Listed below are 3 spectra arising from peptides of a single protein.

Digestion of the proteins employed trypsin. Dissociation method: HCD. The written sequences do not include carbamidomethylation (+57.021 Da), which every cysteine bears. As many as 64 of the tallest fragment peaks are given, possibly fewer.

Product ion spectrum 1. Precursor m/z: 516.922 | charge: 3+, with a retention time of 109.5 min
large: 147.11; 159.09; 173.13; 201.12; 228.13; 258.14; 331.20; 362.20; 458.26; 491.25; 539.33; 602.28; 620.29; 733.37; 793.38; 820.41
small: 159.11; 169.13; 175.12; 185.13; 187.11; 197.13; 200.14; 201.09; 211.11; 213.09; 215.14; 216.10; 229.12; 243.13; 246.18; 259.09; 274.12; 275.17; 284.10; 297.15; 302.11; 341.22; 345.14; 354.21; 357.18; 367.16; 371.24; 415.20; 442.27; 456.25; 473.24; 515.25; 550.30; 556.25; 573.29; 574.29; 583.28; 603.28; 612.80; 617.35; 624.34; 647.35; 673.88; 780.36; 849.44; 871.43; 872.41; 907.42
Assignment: VQLDWSSIEESQK
Confidence in the match: 0.99
What each peak is:
- 147.11: y1+
- 275.17: y2+
- 362.20: y3+
- 491.25: y4+
- 620.29: y5+
- 733.37: y6+
- 820.41: y7+
- 228.13: b2+
- 341.22: b3+
- 456.25: b4+
- 258.14: y2-NH3+
- 473.24: y4-H2O+
- 602.28: y5-H2O+
- 211.11: b2-NH3+
- 200.14: a2+
- 173.13: int(SI-CO)
- 201.12: int(SI)
- 215.14: int(IE-CO)
- 216.10: int(SQ)
- 229.12: int(LD)
- 243.13: int(IE)
- 259.09: int(EE)
- 274.12: int(WS)
- 302.11: int(DW)
- 345.14: int(ESQ)
- 357.18: int(QLD)
- 415.20: int(LDW)
- 159.09: immonium W

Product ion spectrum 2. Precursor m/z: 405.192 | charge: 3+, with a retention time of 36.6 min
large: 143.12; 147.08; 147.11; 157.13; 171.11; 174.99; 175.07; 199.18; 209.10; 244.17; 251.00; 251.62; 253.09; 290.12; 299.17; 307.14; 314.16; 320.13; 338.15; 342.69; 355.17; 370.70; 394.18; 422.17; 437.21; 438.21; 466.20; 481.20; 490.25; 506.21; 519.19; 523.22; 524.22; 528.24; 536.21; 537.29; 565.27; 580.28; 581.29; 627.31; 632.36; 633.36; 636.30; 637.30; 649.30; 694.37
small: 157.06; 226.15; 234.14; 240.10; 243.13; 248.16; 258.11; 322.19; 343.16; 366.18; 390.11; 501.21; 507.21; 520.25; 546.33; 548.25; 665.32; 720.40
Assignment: HAEQVLNDCK
Confidence in the match: 0.99
What each peak is:
- 147.11: y1+
- 307.14: y2+
- 422.17: y3+
- 536.21: y4+
- 649.30: y5+
- 209.10: b2+
- 338.15: b3+
- 466.20: b4+
- 565.27: b5+
- 290.12: y2-NH3+
- 519.19: y4-NH3+
- 320.13: b3-H2O+
- 548.25: b5-NH3+
- 438.21: a4+
- 343.16: int(LND)
- 390.11: int(NDC)

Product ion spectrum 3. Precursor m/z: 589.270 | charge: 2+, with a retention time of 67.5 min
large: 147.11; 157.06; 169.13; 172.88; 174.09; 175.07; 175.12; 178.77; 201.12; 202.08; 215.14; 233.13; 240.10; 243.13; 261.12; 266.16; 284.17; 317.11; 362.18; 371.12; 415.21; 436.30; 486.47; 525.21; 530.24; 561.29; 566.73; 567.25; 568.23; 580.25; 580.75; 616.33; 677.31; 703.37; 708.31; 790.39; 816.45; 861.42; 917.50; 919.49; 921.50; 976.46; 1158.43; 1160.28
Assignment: NSDALFDMHK
Confidence in the match: 0.99
What each peak is:
- 147.11: y1+
- 284.17: y2+
- 415.21: y3+
- 530.24: y4+
- 677.31: y5+
- 790.39: y6+
- 861.42: y7+
- 976.46: y8+
- 202.08: b2+
- 317.11: b3+
- 266.16: y2-H2O+
- 371.12: b4-NH3+
- 174.09: a2+
- 580.25: precursor-H2O++
- 580.75: precursor-NH3++

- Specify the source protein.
  Uncharacterized protein (Bd2386, Q6MKK2, Bdellovibrio bacteriovorus).

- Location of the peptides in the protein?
  VQLDWSSIEESQK (112-124), HAEQVLNDCK (318-327), NSDALFDMHK (376-385).

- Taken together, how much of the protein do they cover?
  Coverage by residue: 33 of 430 (8%).